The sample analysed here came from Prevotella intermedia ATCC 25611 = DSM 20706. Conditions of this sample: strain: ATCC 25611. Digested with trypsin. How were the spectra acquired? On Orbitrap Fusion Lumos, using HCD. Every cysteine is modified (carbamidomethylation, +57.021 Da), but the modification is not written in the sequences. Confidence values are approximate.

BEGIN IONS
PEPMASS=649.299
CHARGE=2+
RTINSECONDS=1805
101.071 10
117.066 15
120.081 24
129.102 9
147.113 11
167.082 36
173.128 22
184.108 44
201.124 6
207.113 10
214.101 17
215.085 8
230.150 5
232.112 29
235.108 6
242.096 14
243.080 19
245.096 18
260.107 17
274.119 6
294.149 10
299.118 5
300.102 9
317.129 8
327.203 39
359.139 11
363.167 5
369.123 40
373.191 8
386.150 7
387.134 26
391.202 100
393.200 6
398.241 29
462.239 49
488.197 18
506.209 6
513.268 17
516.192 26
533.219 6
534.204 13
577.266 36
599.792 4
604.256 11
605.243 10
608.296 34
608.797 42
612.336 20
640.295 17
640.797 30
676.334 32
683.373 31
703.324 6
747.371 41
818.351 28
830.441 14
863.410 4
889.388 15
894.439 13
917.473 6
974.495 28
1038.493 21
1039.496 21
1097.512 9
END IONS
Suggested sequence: QMGSFAVDAPM[Oxidation]K, high
PTMs: oxidation on M11
Intensity explained: 69%
Cleavages seen: 10 of 11
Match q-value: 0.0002
Source protein: Pyridoxal 5'-phosphate synthase subunit PdxT (pdxT, A0A0S3UJW0)
Position in protein: 114-125
Order not fixed by the main ion series: Q1-M2
Explained peaks:
ion	m/z
a1	101.071
immonium F	120.081
y1-H2O	129.102
y1	147.113
internal SF-CO	207.113
y2-CH4SO	230.150
a2	232.112
internal SF	235.108
b2-H2O	242.096
b2-NH3	243.080
internal PM[Oxidation]	245.096
b2	260.107
y2	294.149
b3-H2O	299.118
b3-NH3	300.102
b3	317.129
y3-CH4SO	327.203
internal GSFA	363.167
y3-H2O	373.191
b4-H2O	386.150
b4-NH3	387.134
y3	391.202
y4-CH4SO	398.241
y4	462.239
y5-CH4SO	513.268
b5-H2O	533.219
b5-NH3	534.204
y5	577.266
b6-H2O	604.256
b6-NH3	605.243
y6-CH4SO	612.336
parent-H2O^2+	640.295
y6	676.334
y7-CH4SO	683.373
b7-H2O	703.324
y7	747.371
b8-H2O	818.351
y8-CH4SO	830.441
b9-H2O	889.388
y8	894.439
y9-CH4SO	917.473
y10-CH4SO	974.495
y10	1038.493
y10 iso1	1039.496